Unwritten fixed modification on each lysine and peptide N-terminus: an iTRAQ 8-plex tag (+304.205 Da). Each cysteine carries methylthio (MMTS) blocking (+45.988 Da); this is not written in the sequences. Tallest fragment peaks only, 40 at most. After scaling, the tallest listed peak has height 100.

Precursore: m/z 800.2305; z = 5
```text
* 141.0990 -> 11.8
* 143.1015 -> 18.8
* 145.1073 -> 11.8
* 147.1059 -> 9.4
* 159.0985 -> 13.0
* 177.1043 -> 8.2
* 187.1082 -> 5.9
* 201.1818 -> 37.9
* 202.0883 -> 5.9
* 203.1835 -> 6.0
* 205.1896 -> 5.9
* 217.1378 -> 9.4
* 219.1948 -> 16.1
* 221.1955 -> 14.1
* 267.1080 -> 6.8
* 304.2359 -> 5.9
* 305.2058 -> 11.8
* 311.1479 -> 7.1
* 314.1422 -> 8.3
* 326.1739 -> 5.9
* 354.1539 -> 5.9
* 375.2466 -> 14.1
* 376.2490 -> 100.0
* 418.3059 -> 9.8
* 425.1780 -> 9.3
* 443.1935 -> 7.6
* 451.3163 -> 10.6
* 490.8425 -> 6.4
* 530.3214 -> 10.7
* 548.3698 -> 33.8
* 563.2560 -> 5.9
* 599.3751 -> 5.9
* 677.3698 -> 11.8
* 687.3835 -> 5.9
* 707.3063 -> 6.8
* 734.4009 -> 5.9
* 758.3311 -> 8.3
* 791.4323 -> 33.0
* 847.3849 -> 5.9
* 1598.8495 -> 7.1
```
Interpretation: APGFGGFGSSAVSGGSTAAMITETIIETDKPK
Match confidence: 60%
Also possible: something else - 40%
Neutral mass: 3996.116 Da
Ion assignments: 376.2490 (b1), 451.3163 (y1), 490.8425 (y3(2+)), 530.3214 (b3), 548.3698 (y2), 563.2560 (internal PGFGGF), 791.4323 (b6)

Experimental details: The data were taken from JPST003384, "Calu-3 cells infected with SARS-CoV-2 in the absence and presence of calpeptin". Organism of origin: Homo sapiens. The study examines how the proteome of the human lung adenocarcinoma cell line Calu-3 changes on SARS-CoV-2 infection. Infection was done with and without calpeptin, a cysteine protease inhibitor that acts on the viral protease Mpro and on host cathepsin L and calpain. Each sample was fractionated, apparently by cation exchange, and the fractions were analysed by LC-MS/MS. The sample: strain: Calu-3; material: cells. Cleavage enzyme: trypsin. The experiment used TripleTOF 5600 as its mass spectrometer.